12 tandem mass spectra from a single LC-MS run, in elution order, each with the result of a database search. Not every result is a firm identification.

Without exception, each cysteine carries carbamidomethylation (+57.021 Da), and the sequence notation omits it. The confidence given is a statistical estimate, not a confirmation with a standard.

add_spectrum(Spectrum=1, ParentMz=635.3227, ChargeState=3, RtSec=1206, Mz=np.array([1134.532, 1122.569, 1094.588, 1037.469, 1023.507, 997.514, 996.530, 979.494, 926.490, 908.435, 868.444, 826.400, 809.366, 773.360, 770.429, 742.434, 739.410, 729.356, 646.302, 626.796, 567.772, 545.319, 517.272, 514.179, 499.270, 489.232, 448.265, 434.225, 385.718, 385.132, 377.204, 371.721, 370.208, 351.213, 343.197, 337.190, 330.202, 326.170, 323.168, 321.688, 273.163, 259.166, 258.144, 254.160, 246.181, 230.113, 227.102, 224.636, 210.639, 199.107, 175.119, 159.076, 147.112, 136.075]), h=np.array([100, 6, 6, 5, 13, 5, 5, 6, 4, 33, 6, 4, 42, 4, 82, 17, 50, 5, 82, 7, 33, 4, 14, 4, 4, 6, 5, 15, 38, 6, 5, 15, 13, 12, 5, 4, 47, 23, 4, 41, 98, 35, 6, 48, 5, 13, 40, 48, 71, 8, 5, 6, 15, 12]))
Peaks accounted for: -
Proposed sequence: unassigned
Precursor neutral mass: 1902.946 Da

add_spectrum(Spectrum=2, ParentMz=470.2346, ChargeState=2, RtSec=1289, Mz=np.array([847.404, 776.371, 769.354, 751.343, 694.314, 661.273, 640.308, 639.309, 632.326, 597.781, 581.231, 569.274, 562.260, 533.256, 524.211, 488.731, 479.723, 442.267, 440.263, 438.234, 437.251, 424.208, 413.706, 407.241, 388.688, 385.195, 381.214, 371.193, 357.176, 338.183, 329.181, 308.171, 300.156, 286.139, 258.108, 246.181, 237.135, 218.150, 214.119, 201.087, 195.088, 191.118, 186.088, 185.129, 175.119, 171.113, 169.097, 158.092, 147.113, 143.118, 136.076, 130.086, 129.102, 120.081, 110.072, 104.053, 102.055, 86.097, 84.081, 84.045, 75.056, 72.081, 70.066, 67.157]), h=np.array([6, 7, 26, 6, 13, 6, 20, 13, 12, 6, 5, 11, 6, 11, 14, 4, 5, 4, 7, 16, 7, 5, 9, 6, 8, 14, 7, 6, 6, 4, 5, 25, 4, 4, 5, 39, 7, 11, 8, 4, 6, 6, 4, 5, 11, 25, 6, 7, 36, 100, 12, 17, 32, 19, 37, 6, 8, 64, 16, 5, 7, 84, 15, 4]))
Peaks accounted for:
147.113,y_1
218.150,y_2
381.214,y_3
438.234,y_4
569.274,y_5
640.308,y_6
769.354,y_7
171.113,b_2
300.156,b_3
371.193,b_4
129.102,y_1-H2O
130.086,y_1-NH3
751.343,y_7-H2O
143.118,a_2
201.087,internal EA
84.045,imm(E-H2O)
84.081,imm(K-NH3)
86.097,imm(L/I)
102.055,imm(E)
104.053,imm(M)
136.076,imm(Y)
Proposed sequence: GIEAMGYAK
Confidence in the match: near certain
Theoretical neutral mass: 938.4532 Da | Precursor neutral mass: 938.455 Da
Apparently also in the isolation window: VNAFEAHSDYVR, 3+, precursor 469.89. Ions: y_1 175.119, b_2 214.119, y_3 437.251, y_5 639.309, y_6 776.371, y_7 847.404

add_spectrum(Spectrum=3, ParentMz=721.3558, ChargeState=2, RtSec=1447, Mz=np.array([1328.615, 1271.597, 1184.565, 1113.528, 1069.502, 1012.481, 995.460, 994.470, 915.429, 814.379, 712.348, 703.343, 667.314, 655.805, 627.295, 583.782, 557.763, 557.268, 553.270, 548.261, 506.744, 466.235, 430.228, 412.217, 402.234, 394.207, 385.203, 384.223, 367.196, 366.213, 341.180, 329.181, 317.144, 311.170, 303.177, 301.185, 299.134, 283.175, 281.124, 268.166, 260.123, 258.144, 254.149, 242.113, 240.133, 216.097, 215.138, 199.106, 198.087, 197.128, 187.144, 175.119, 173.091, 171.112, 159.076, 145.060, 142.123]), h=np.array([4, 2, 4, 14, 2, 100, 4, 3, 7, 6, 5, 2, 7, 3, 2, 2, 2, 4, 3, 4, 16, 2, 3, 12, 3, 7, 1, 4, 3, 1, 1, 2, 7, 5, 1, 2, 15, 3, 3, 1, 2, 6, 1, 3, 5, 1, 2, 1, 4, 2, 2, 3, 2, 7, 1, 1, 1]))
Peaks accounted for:
175.119,y_1
1012.481,y_8
506.744,y_8^2
1113.528,y_9
557.268,y_9^2
1184.565,y_10
1271.597,y_11
171.112,b_2
258.144,b_3
329.181,b_4
430.228,b_5
994.470,y_8-H2O
995.460,y_8-NH3
548.261,y_9-H2O^2
583.782,y_10-H2O^2
627.295,y_11-H2O^2
240.133,b_3-H2O
311.170,b_4-H2O
412.217,b_5-H2O
301.185,a_4
402.234,a_5
712.348,prec-H2O^2
159.076,internal SA
173.091,internal AT
242.113,internal SAT-H2O
260.123,internal SAT
Proposed sequence: AVSATSKDFVM(ox)NR
Confidence in the match: likely
Precursor neutral mass: 1440.697 Da

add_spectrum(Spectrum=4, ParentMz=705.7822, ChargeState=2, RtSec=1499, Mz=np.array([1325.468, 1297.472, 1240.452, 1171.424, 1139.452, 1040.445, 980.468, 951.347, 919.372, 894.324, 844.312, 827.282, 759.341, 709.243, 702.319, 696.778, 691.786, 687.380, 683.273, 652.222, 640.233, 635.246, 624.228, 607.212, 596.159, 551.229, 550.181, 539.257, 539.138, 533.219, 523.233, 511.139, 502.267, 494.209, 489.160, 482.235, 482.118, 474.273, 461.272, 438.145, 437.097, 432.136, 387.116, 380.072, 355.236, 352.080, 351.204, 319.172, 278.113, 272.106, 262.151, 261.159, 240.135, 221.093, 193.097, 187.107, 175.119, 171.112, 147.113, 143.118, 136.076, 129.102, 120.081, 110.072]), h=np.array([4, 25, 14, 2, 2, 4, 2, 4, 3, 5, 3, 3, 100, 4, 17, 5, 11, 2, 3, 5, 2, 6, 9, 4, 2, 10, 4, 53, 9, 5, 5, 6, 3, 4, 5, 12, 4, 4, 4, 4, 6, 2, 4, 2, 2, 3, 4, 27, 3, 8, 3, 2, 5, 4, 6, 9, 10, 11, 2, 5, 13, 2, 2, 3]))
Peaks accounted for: -
Proposed sequence: unassigned
Precursor neutral mass: 1409.550 Da

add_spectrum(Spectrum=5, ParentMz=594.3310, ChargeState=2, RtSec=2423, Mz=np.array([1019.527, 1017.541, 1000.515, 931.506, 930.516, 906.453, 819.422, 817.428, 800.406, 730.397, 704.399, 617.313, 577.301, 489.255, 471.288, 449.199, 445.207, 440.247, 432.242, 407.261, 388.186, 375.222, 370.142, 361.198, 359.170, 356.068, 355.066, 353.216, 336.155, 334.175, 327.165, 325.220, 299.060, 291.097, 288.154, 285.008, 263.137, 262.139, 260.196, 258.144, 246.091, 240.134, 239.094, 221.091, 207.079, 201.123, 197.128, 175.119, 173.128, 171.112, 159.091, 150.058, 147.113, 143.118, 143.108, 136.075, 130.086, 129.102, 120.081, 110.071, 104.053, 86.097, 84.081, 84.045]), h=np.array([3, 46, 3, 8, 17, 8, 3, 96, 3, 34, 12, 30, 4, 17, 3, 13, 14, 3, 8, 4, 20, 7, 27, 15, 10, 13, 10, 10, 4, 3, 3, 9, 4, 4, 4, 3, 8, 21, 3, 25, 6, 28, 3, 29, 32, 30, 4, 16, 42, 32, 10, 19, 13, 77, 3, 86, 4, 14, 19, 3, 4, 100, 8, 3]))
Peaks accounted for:
175.119,y_1
361.198,y_2
489.255,y_3
617.313,y_4
730.397,y_5
817.428,y_6
930.516,y_7
1017.541,y_8
171.112,b_2
258.144,b_3
800.406,y_6-NH3
1000.515,y_8-NH3
240.134,b_3-H2O
353.216,b_4-H2O
440.247,b_5-H2O
143.118,a_2
173.128,internal IS-CO
201.123,internal IS
288.154,internal SLS
84.045,imm(Q-NH3)
86.097,imm(L/I)
159.091,imm(W)
Proposed sequence: GISLSLQQWR
Confidence in the match: near certain
Theoretical neutral mass: 1186.6459 Da | Precursor neutral mass: 1186.647 Da

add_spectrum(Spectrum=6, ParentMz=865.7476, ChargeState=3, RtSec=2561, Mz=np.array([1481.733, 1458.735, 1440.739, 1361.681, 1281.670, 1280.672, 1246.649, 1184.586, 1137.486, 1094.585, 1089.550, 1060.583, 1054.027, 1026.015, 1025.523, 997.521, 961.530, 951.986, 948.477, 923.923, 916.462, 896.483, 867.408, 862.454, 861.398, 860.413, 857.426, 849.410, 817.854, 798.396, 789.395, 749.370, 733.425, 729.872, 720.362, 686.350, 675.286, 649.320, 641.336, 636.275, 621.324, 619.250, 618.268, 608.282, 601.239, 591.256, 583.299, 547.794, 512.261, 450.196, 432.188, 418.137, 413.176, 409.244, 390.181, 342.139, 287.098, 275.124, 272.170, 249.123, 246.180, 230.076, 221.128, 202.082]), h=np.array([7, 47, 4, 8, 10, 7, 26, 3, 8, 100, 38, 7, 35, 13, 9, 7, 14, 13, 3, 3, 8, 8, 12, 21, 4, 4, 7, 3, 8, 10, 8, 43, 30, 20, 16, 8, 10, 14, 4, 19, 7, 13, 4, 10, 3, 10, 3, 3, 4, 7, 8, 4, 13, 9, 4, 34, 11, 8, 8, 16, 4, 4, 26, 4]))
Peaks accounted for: -
Proposed sequence: unknown
Precursor neutral mass: 2594.221 Da

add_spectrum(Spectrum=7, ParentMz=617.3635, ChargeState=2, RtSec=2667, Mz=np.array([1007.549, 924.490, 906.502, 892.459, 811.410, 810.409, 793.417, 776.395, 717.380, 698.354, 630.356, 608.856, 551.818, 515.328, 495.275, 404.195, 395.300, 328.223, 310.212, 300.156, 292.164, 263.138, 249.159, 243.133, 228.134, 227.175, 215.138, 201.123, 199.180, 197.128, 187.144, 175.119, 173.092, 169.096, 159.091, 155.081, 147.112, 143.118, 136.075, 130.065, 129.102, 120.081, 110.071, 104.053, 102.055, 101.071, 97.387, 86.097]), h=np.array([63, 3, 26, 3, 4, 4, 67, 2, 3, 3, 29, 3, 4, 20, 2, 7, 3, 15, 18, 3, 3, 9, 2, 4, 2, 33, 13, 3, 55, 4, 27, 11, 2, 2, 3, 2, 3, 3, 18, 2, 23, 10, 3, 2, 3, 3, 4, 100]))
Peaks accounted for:
175.119,y_1
515.328,y_4
630.356,y_5
793.417,y_6
906.502,y_7
1007.549,y_8
227.175,b_2
328.223,b_3
776.395,y_6-NH3
495.275,y_8-H2O^2
551.818,y_9-H2O^2
310.212,b_3-H2O
199.180,a_2
187.144,internal LT-CO
197.128,internal LT-H2O
215.138,internal LT
228.134,internal VQ
86.097,imm(L/I)
101.071,imm(Q)
136.075,imm(Y)
Proposed sequence: LLTLYDVQLR
Confidence in the match: very likely
Theoretical neutral mass: 1232.7129 Da | Precursor neutral mass: 1232.712 Da

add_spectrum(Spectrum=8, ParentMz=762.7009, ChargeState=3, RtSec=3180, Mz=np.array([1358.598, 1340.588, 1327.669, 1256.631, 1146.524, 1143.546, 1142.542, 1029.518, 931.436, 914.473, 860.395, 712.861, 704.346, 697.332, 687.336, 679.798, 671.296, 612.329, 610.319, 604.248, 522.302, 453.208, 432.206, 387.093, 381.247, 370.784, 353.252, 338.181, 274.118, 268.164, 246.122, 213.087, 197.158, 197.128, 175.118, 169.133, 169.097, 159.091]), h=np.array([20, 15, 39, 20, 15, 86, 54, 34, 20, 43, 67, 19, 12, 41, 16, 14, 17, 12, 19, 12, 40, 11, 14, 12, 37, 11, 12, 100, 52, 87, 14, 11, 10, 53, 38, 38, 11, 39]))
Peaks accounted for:
175.118,y_1
338.181,y_2
453.208,y_3
697.332,y_5
860.395,y_6
931.436,y_7
1146.524,y_9
1358.598,y_11
679.798,y_11^2
274.118,b_2
1340.588,y_11-H2O
671.296,y_11-NH3^2
246.122,a_2
1143.546,prec^2
213.087,internal PD
268.164,internal GLP
159.091,imm(W)
Proposed sequence: SWINSVAGLPDNTAYMIDYR
Confidence in the match: near certain
Theoretical neutral mass: 2285.0787 Da | Precursor neutral mass: 2285.081 Da

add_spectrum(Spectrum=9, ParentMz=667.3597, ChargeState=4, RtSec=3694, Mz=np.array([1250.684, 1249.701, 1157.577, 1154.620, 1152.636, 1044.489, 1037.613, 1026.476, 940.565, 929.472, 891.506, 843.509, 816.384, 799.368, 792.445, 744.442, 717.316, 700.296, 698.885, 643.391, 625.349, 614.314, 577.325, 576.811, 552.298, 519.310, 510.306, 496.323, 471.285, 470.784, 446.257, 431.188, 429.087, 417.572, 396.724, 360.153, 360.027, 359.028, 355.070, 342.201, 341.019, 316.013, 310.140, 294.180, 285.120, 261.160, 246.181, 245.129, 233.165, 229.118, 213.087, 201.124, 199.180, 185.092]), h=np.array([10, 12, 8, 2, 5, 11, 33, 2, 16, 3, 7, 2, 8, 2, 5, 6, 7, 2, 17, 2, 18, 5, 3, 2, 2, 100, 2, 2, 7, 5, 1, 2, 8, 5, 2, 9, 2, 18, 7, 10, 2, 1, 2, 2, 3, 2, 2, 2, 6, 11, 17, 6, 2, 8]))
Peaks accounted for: -
Proposed sequence: not identified
Precursor neutral mass: 2665.410 Da

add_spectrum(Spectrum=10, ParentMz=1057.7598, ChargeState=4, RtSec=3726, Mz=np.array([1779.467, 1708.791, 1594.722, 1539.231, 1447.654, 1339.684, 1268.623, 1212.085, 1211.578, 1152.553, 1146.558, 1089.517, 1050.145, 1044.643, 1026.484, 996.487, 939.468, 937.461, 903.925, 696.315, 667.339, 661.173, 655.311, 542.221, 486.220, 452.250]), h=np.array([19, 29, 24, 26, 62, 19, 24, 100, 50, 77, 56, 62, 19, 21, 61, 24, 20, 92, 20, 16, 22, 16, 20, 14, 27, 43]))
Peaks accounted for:
452.250,y_4
696.315,y_6
1447.654,y_13
1594.722,y_14
903.925,y_16^2
939.468,y_17^2
996.487,y_18^2
1089.517,y_19^2
1211.578,y_21^2
486.220,b_4
937.461,b_9
1152.553,b_12
542.221,internal PTDNN
1212.085,y_21^2 iso1
Proposed sequence: LQEDPPTGVSGAPTDNNIMIWNAVIFGPHDTPFEDGTFK
Confidence in the match: very likely
Theoretical neutral mass: 4226.9895 Da | Precursor neutral mass: 4227.010 Da

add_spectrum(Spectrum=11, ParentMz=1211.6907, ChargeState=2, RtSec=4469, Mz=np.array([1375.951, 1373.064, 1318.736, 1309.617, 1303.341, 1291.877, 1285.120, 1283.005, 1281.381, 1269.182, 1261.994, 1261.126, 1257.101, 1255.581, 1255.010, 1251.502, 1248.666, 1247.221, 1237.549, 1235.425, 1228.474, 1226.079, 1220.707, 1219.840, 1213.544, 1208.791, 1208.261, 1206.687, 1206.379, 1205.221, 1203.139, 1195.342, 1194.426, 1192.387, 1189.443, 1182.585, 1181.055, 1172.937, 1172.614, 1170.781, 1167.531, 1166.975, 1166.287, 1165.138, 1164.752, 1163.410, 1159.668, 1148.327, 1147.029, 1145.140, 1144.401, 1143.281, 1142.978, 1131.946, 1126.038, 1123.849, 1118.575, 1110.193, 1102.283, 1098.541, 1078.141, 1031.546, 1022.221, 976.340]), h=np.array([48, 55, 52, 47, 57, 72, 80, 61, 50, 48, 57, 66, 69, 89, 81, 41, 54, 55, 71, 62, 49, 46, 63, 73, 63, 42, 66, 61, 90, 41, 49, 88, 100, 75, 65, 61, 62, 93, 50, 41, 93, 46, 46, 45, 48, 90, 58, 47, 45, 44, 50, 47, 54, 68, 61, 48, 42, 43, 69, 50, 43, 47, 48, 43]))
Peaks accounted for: -
Proposed sequence: unknown
Precursor neutral mass: 2421.367 Da

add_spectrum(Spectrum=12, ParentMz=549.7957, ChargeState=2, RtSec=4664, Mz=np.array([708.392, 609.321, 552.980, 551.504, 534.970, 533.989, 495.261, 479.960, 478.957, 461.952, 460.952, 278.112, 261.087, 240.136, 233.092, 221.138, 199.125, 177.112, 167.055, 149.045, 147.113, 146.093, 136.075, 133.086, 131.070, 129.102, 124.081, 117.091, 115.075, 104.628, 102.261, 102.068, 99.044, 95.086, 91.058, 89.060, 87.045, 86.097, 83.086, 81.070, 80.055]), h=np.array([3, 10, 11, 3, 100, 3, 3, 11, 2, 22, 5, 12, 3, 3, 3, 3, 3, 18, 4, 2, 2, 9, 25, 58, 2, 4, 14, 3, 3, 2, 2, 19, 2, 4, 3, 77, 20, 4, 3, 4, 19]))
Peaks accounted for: -
Proposed sequence: none found
Precursor neutral mass: 1097.577 Da

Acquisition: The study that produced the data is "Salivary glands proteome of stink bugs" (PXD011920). Conditions of this sample: material: salivary glands (mature females); extract: soluble protein, trypsin digest. Proteolysis was carried out with trypsin. Acquisition instrument: Q Exactive Plus.